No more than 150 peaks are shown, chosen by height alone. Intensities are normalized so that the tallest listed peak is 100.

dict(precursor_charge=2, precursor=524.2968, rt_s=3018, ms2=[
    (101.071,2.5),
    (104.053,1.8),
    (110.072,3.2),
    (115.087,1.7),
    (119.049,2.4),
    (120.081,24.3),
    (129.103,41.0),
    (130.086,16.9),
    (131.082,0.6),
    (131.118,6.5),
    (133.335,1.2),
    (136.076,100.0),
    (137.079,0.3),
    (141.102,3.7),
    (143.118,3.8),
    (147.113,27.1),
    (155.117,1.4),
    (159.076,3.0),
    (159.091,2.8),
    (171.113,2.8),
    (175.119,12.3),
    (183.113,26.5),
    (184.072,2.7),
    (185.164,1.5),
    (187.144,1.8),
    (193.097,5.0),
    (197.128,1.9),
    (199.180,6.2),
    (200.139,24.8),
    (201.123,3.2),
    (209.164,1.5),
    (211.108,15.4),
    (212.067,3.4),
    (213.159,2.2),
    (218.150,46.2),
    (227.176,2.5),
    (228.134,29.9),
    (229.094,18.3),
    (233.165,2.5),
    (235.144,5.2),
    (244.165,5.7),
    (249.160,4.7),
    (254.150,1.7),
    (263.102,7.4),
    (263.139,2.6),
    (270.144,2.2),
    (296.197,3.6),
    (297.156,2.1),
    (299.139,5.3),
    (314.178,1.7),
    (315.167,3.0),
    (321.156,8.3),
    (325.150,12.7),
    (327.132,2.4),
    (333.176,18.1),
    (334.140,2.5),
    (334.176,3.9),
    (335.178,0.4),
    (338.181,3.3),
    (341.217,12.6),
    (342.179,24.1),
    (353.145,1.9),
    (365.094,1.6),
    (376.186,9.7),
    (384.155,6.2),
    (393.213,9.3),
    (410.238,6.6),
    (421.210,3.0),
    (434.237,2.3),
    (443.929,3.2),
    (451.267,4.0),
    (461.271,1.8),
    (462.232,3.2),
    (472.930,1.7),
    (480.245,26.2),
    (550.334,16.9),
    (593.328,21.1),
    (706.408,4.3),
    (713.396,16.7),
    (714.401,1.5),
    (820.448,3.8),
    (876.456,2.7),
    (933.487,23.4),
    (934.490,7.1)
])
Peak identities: 120.08 is Imm-F, 129.10 is y1-H2O, 130.09 is y1-NH3, 147.11 is y1, 199.18 is int LL-CO, 200.14 is a2, 201.12 is y2-NH3, 211.11 is b2-NH3, 218.15 is y2, 227.18 is int LL, 228.13 is b2, 229.09 is int NN, 263.10 is int FD, 314.18 is a3, 315.17 is y3-H2O, 325.15 is b3-NH3, 333.18 is y3, 334.14 is int FDA, 341.22 is int NLL, 342.18 is b3, 376.19 is int LFD, 462.23 is y4-H2O, 480.25 is y4, 550.33 is b5-H2O, 593.33 is y5, 706.41 is y6, 820.45 is y7
First choice: LNNLLFDAK
How sure: high
PTMs: none | Formula: C48H78N12O14 | Mass error: +2.9 ppm | Matched intensity: 55% | Observed mass: 1046.579 Da
Probable second peptide in the scan: LGYYVIYR, charge 2, m/z 523.79; its peaks: 171.11 is b2, 175.12 is y1, 334.18 is b3, 338.18 is y2, 451.27 is y3, 713.40 is y5, 876.46 is y6, 933.49 is y7

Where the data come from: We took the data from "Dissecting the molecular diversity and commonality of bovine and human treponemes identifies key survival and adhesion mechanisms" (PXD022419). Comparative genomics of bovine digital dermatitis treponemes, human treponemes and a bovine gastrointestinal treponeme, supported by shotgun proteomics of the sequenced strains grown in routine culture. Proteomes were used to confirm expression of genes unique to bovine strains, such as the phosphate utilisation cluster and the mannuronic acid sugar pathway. The sample: material: cell pellet. Digested with trypsin. Measured on Q Exactive.